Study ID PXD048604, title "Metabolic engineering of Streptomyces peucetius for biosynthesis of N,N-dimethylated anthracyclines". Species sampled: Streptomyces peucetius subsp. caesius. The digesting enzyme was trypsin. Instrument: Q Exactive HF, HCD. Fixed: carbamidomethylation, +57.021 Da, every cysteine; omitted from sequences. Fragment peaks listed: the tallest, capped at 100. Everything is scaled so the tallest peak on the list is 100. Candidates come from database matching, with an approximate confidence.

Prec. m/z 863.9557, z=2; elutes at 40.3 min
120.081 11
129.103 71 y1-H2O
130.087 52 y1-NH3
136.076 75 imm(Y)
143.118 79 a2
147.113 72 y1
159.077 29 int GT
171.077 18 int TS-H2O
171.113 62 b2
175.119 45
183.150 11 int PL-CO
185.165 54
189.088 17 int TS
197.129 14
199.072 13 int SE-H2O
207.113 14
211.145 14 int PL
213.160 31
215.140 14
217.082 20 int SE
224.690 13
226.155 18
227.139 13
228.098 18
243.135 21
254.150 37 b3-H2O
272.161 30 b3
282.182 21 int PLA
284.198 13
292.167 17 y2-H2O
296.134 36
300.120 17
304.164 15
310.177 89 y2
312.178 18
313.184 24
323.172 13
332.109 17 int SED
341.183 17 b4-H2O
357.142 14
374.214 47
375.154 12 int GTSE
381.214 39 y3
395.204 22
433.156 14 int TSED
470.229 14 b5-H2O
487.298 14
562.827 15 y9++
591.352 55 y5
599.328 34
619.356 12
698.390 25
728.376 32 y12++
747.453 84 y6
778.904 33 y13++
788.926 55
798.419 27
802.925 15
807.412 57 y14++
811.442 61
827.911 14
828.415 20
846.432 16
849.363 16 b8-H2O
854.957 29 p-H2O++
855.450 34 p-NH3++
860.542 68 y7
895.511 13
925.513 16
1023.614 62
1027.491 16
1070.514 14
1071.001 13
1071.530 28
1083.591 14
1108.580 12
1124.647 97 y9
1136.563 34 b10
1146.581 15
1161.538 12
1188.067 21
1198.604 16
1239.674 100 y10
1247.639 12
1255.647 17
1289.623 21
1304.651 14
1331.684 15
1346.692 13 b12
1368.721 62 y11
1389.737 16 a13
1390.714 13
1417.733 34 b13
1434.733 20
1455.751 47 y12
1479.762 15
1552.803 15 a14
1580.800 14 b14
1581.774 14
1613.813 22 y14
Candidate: IGTSEDTYIRPLAYK
ID confidence: 0.99
Calculated mass: 1725.8938 Da